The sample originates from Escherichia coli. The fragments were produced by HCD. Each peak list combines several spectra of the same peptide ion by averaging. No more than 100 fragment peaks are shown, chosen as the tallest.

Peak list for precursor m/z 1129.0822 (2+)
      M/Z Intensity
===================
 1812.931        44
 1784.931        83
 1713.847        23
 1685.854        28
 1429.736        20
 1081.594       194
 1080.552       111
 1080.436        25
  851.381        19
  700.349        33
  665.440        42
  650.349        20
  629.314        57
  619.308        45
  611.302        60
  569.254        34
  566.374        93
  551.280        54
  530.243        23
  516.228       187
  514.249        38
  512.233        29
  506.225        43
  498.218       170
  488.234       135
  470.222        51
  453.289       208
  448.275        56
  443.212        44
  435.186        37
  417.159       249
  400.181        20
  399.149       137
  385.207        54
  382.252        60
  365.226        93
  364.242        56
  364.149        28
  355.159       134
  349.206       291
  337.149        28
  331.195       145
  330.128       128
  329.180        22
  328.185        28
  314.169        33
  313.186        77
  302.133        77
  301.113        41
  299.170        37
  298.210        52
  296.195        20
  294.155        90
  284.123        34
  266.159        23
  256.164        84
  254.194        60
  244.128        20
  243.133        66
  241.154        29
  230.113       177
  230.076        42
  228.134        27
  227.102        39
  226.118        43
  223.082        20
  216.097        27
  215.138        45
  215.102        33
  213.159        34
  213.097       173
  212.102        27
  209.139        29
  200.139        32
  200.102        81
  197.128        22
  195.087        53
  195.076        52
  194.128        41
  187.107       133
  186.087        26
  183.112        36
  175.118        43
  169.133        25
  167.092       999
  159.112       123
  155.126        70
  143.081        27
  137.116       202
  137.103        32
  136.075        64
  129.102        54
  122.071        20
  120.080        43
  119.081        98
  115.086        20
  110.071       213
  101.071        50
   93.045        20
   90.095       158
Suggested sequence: AAIEYAIAND(+57.02)R(+57.02)D(+57.02)SVTLVHK
ID confidence: 0.30
Not ruled out: AAIEYAIANDR(+57.02)D(+57.02)SVTLVH(+57.02)K (0.15); AAIEYAIAND(+57.02)R(+57.02)DSVTLVH(+57.02)K (0.10); another sequence or form (0.45)
Peak assignments, assuming the first: 110.071 [immonium H], 115.086 [a2], 129.102 [y1-H2O], 136.075 [immonium Y], 143.081 [b2], 256.164 [b3], 266.159 [y2-H2O], 365.226 [y3-H2O], 385.207 [b4], 530.243 [b5-H2O], 619.308 [b6]